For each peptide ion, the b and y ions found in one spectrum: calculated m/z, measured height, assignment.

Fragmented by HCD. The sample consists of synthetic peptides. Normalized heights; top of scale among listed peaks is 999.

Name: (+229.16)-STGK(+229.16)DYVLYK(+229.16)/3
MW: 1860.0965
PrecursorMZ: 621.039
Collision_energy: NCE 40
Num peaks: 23
317.202 130 b1
376.276 360 y1
416.768 30 b4²⁺
418.250 70 b2
474.282 999 b5²⁺
475.271 70 b3
539.339 420 y2
555.813 400 b6²⁺
605.348 350 b7²⁺
652.423 410 y3
661.890 240 b8²⁺
693.924 20 y7²⁺
722.434 50 y8²⁺
743.421 60 b9²⁺
751.492 150 y4
772.958 80 y9²⁺
832.529 20 b4
914.555 270 y5
947.556 130 b5
1029.582 90 y6
1110.620 80 b6
1209.688 60 b7
1322.772 30 b8

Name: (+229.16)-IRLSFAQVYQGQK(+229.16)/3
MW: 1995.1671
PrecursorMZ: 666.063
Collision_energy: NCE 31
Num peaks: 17
376.276 272 y1
426.742 91 y5²⁺
459.292 91 b6²⁺
504.334 182 y2
523.321 726 b7²⁺
561.356 999 y3
572.856 908 b8²⁺
654.387 545 b9²⁺
689.414 545 y4
718.417 636 b10²⁺
746.927 182 b11²⁺
810.957 91 b12²⁺
852.478 636 y5
951.546 91 y6
1045.636 272 b7
1144.704 182 b8
1307.767 91 b9

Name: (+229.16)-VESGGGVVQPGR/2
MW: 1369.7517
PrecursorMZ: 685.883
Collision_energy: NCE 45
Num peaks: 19
175.119 965 y1
232.140 79 y2
329.193 999 y3
329.239 693 b1
457.252 182 y4
458.281 409 b2
545.313 125 b3
556.320 91 y5
602.335 79 b4
655.389 23 y6
659.356 136 b5
712.410 45 y7
716.378 931 b6
769.432 57 y8
815.446 522 b7
826.453 91 y9
913.485 250 y10
914.514 216 b8
1042.528 159 y11

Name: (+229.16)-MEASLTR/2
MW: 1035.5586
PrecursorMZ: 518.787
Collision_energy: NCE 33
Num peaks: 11
175.119 999 y1
276.167 80 y2
361.211 150 b1
476.283 40 y4
490.253 320 b2
547.320 330 y5
561.290 160 b3
648.322 440 b4
676.362 230 y6
761.406 529 b5
862.454 420 b6

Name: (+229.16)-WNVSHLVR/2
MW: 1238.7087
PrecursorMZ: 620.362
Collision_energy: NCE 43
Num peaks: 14
175.119 999 y1
274.187 170 y2
387.271 110 y3
416.250 240 b1
427.230 260 b5²⁺
483.772 30 b6²⁺
524.330 130 y4
530.292 569 b2
629.361 400 b3
710.431 80 y6
716.393 859 b4
824.474 170 y7
853.452 150 b5
966.536 40 b6

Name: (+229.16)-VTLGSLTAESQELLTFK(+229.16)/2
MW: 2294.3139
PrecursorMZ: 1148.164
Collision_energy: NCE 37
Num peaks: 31
329.239 949 b1
376.276 919 y1
430.286 999 b2
523.344 749 y2
543.370 470 b3
600.392 539 b4
624.392 979 y3
687.424 779 b5
737.476 559 y4
800.508 529 b6
850.560 370 y5
901.556 549 b7
972.593 300 b8
979.603 210 y6
1101.635 509 b9
1107.661 110 y7
1188.667 210 b10
1194.693 270 y8
1316.726 170 b11
1323.736 160 y9
1394.773 190 y10
1445.769 410 b12
1495.821 200 y11
1558.853 210 b13
1608.905 70 y12
1671.937 110 b14
1695.937 50 y13
1752.958 130 y14
1772.984 40 b15
1866.042 50 y15
1967.090 60 y16

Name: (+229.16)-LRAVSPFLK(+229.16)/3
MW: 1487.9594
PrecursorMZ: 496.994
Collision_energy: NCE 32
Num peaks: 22
245.184 40 y2²⁺
250.181 130 b2²⁺
285.700 90 b3²⁺
335.234 100 b4²⁺
367.244 569 y4²⁺
376.276 859 y1
378.750 500 b5²⁺
410.760 100 y5²⁺
427.276 100 b6²⁺
489.360 999 y2
500.811 430 b7²⁺
557.353 260 b8²⁺
573.863 40 y8²⁺
636.428 450 y3
669.461 40 b4
733.481 629 y4
756.493 170 b5
820.513 150 y5
919.581 50 y6
990.619 40 y7
1000.614 120 b7
1113.698 70 b8

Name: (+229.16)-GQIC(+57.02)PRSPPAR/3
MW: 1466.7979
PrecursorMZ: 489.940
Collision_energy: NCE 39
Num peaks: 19
175.119 999 y1
220.634 70 y4²⁺
246.156 20 y2
287.192 70 b1
342.201 10 y6²⁺
343.209 120 y3
390.727 170 y7²⁺
415.250 929 b2
440.262 519 y4
470.743 60 y8²⁺
471.263 370 b6²⁺
514.779 529 b7²⁺
527.294 470 y5
528.334 759 b3
563.305 90 b8²⁺
591.314 50 y10²⁺
611.832 170 b9²⁺
647.350 509 b10²⁺
688.365 270 b4

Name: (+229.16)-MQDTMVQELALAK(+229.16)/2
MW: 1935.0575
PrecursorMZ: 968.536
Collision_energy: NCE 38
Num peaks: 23
361.211 529 b1
376.276 949 y1
447.313 749 y2
489.269 290 b2
560.397 440 y3
604.296 999 b3
631.434 370 y4
705.344 460 b4
744.518 260 y5
836.384 559 b5
873.561 140 y6
935.453 410 b6
1001.619 170 y7
1063.511 200 b7
1100.688 80 y8
1192.554 250 b8
1231.728 30 y9
1305.638 110 b9
1332.776 50 y10
1376.675 130 b10
1447.803 20 y11
1489.759 50 b11
1560.796 20 b12

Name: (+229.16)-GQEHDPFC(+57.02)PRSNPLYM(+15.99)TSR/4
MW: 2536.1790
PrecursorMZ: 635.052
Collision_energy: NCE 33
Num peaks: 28
175.119 40 y1
341.180 260 b4²⁺
363.199 50 y3
398.693 999 b5²⁺
415.250 50 b2
442.221 20 y7²⁺
447.219 30 b6²⁺
510.234 20 y4
520.754 20 b7²⁺
544.293 240 b3
552.258 30 b12³⁺
581.276 90 y14³⁺
584.609 50 b13³⁺
600.769 20 b8²⁺
622.304 40 b14³⁺
665.305 20 y16³⁺
669.335 40 y11²⁺
673.297 70 y5
676.658 10 b15³⁺
681.352 40 b4
749.350 50 y12²⁺
796.379 150 b5
822.885 50 y13²⁺
827.883 50 b12²⁺
871.411 639 y14²⁺
883.434 10 y7
928.925 60 y15²⁺
932.952 10 b14²⁺

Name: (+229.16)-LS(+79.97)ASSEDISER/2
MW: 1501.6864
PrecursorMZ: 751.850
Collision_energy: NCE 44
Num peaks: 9
175.119 999 y1
304.162 130 y2
343.254 350 b1
391.194 140 y3
504.278 809 y4
619.305 120 y5
835.379 30 y7
922.411 50 y8
993.448 40 y9

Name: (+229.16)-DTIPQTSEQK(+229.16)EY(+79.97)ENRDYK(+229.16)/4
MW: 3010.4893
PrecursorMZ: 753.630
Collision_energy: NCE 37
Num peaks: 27
345.197 280 b1
376.276 210 y1
405.737 130 y4²⁺
446.245 490 b2
462.759 519 y5²⁺
539.339 390 y2
559.329 999 b3
594.966 60 y9³⁺
637.652 90 y10³⁺
648.795 230 y7²⁺
654.366 200 y3
680.666 50 y11³⁺
709.677 110 y12³⁺
713.316 70 y8²⁺
743.359 230 y13³⁺
784.440 130 b5
786.717 140 b15³⁺
793.943 80 b10²⁺
818.397 599 y15³⁺
825.060 160 b16³⁺
858.464 150 b11²⁺
889.774 110 y17³⁺
972.520 60 b7
1044.501 80 b13²⁺
1064.012 60 y12²⁺
1101.562 80 b8
1227.091 130 y15²⁺

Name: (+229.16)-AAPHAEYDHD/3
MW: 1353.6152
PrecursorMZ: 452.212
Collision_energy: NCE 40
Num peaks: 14
271.104 180 y2
301.207 190 b1
303.682 310 b4²⁺
339.200 80 b5²⁺
372.244 999 b2
386.131 50 y3
403.722 110 b6²⁺
443.670 10 y7²⁺
469.297 210 b3
542.767 10 b8²⁺
549.194 20 y4
606.356 40 b4
678.237 10 y5
749.274 30 y6